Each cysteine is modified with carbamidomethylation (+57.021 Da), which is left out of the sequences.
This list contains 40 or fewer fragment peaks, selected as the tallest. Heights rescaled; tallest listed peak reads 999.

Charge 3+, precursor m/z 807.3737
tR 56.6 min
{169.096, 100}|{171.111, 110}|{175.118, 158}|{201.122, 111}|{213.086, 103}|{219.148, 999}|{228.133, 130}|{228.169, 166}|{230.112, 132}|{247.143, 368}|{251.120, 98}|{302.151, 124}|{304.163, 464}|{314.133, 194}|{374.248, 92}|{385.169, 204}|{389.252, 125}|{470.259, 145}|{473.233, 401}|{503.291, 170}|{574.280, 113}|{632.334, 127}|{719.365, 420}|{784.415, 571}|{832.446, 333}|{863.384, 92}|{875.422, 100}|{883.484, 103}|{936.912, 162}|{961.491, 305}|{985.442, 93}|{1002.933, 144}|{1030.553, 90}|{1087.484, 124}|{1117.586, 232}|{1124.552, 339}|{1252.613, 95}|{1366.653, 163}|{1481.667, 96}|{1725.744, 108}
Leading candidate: FVGLMFDEDNQYELSEERAK 99%
Calculated mass: 2419.1002 Da
Precursor error: -0.4 ppm
Cleavages seen: 14 of 19
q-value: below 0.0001
Protein's organism: Phaeodactylum tricornutum
Measured neutral mass: 2419.099 Da
Fragment ions: 171.111: internal-GL | 201.122: y2-NH3 | 219.148: a2 | 247.143: b2 | 302.151: internal-GLM | 304.163: b3 | 374.248: y3 | 503.291: y4 | 632.334: y5 | 719.365: y6 | 832.446: y7 | 863.384: y14++ | 936.912: y15++ | 961.491: y8 | 1087.484: y18++ | 1124.552: y9 | 1252.613: y10 | 1366.653: y11 | 1481.667: y12 | 1725.744: y14
Likely also present: APTDISFVPLTPNDK (2+, m/z 807.92): 169.096: b2 | 385.169: b4 | 473.233: y4 | 574.280: y5 | 784.415: y7 | 883.484: y8 | 1030.553: y9 | 1117.586: y10

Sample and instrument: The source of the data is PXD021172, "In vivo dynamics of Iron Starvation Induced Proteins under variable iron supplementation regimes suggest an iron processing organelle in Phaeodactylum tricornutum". The sample was taken from Phaeodactylum tricornutum. Conditions of this sample: material: cells. The proteins underwent trypsin digestion. Tandem mass spectra were obtained on Q Exactive Plus.